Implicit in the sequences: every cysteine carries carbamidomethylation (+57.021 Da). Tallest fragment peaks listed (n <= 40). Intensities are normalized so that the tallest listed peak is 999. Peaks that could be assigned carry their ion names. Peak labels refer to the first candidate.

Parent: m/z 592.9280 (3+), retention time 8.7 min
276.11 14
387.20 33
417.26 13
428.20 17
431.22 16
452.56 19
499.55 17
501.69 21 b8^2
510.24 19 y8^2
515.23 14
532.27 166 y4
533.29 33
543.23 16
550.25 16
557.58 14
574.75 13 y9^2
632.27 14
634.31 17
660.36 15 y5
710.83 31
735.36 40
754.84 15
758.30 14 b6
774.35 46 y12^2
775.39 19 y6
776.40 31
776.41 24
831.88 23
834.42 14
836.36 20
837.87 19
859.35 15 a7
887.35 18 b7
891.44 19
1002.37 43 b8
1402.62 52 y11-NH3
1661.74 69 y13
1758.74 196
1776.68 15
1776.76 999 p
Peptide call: DNQDREEN[Deamidated]DKDLER
Estimated probability: 0.98
Mods: deamidation on N8; Precursor mass error: +3.6 ppm; Intensity explained: 68%; Cleavages seen: 8 of 13; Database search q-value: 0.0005; Protein's organism: Mus musculus; Precursor neutral mass: 1775.762 Da; Order taken from the database: Q3-R5, D11-R14

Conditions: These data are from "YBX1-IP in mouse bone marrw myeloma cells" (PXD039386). In terms of species, the sample is from Mus musculus. Proteins interacting with YBX1 were immunoprecipitated from total lysate of mouse bone marrow myeloma cells using a YBX1 antibody and identified by mass spectrometry. Experimental condition: material: bone marrow myeloma cells; treatment: immunoprecipitation with anti-YBX1 antibody; extract: YBX1 immunoprecipitate, in-gel trypsin digest. Digestion of the proteins employed trypsin. Tandem mass spectra were obtained on Q Exactive HF by means of CID fragmentation.